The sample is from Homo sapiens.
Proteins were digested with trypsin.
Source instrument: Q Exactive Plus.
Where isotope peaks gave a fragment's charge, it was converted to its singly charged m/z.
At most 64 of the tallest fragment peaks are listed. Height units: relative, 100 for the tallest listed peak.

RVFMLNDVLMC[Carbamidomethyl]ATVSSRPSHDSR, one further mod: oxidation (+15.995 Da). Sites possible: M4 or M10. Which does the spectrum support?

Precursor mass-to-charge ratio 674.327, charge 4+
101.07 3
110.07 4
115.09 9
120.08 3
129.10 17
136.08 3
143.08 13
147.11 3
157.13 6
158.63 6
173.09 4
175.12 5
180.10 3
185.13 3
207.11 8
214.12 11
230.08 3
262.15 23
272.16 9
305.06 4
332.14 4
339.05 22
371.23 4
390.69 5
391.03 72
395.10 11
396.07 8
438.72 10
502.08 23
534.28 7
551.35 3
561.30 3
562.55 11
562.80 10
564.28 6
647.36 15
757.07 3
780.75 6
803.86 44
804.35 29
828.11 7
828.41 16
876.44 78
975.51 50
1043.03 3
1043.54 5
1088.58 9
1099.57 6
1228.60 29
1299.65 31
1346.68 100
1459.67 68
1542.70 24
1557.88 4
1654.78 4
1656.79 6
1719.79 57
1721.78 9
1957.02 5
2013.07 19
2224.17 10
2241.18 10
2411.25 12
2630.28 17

The residue carrying it is M10: RVFMLNDVLM[Oxidation]C[Carbamidomethyl]ATVSSRPSHDSR. ion(s): b7 at 876.44, b8 at 975.51 and y15 at 1719.79 | fits: M10 | does not fit: M4.

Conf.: confident, 99%
What each peak is: 876.44 -> b7, 1459.67 -> y13, 1719.79 -> y15, 975.51 -> b8, 803.86 -> y14++, 1299.65 -> y12, 1228.60 -> y11, 1542.70 -> y14-CH4SO, 262.15 -> y2, 647.36 -> b5, 438.72 -> b7++, 1088.58 -> b9, 272.16 -> internal-ATV, 534.28 -> b4, 564.28 -> y10++, 175.12 -> y1, 173.09 -> internal-AT, 110.07 -> imm. H, 230.08 -> internal-ND